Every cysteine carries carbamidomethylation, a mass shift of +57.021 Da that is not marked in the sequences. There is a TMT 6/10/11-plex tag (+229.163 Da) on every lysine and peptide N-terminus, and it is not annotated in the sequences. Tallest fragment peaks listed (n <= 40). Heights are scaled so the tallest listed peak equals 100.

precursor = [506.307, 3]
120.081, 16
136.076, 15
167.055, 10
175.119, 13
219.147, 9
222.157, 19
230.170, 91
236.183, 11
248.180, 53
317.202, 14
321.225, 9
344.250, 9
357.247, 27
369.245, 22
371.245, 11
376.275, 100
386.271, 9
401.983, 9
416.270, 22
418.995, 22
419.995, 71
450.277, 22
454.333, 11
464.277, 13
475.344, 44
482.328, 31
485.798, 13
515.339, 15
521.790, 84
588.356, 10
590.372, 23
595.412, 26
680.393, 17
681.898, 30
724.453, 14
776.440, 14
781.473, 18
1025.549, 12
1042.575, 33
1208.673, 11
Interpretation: RLLEGEDVK
ID confidence: confident
Other possibilities: nothing close
Chemical formula: C61[13C]8H119N15[15N]2O20; Calculated monoisotopic mass: 1515.9026 Da; Intensity explained: 52%; Backbone bonds with an ion: 5 of 8; Organism: Homo sapiens
Ion assignments: tag ion = 230.170 | b4^2+ = 371.245 | y1 = 376.275 | b1 = 386.271 | b6^2+ = 464.277 | y2 = 475.344 | b2-NH3 = 482.328 | b7^2+ = 521.790 | y3 = 590.372 | b3-NH3 = 595.412 | b4-NH3 = 724.453 | y5 = 776.440 | b5-NH3 = 781.473 | b7-NH3 = 1025.549 | b7 = 1042.575

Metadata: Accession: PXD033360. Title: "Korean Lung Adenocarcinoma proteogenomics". The biological material was derived from Homo sapiens. Conditions of this sample: material: lung tissue; clinical group: never-smoker lung adenocarcinoma without EGFR or ALK alteration; extract: tryptic peptides, high-pH reversed-phase fraction, global proteome; fraction: 16. Digested with trypsin. Acquisition details: instrument Q Exactive, fragmentation HCD.